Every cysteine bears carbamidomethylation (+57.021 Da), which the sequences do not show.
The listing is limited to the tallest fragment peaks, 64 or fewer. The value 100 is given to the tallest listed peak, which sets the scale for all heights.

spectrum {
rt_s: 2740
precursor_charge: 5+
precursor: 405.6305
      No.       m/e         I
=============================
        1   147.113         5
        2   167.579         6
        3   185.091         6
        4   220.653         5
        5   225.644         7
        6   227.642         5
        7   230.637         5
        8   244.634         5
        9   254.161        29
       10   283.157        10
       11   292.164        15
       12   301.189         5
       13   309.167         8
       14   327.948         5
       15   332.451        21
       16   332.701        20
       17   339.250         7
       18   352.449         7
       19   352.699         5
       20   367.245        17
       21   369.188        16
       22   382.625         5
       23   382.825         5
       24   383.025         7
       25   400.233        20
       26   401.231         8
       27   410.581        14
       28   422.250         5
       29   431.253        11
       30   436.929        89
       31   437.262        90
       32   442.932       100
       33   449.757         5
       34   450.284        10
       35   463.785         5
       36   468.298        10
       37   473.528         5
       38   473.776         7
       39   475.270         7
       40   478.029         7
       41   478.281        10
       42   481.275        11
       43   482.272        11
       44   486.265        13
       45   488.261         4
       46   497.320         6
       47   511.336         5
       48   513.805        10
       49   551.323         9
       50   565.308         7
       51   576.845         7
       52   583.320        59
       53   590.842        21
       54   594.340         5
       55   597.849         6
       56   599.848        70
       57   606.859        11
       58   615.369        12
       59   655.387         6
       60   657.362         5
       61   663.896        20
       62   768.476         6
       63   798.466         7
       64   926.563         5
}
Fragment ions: 147.113 is y1+, 185.091 is a2+, 283.157 is b5-H2O++, 292.164 is b5++, 301.189 is y3+, 367.245 is int. PRL, 369.188 is b3+, 382.625 is y16^5, 382.825 is y16^5 isotope, 383.025 is y16^5 2nd isotope, 401.231 is int. PFR, 410.581 is y10+++, 442.932 is y11+++, 463.785 is y8++, 481.275 is y12+++, 482.272 is b4+, 486.265 is int. RLTD, 565.308 is b5-H2O+, 583.320 is b5+, 606.859 is y10-NH3++, 615.369 is y10++, 655.387 is y11-NH3++, 663.896 is y11++, 926.563 is y8+
Leading candidate: DPRLTDPFRPMLRKPGK [very high]
Modified residues: none; Precursor mass error: +0.6 ppm; Explained intensity: 39%; From protein: Autism susceptibility gene 2 protein (AUTS2, Q8WXX7); Protein positions: 632-648; Taxon: Homo sapiens; Observed mass: 2023.116 Da

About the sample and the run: Source organism: Homo sapiens. Experimental condition: strain: U2OS; treatment: hydroxyurea; time: 24 h; extract: His10-SUMO-2 conjugate purification (denaturing). Peptides were produced with trypsin as the protease. The experiment used HCD for fragmentation.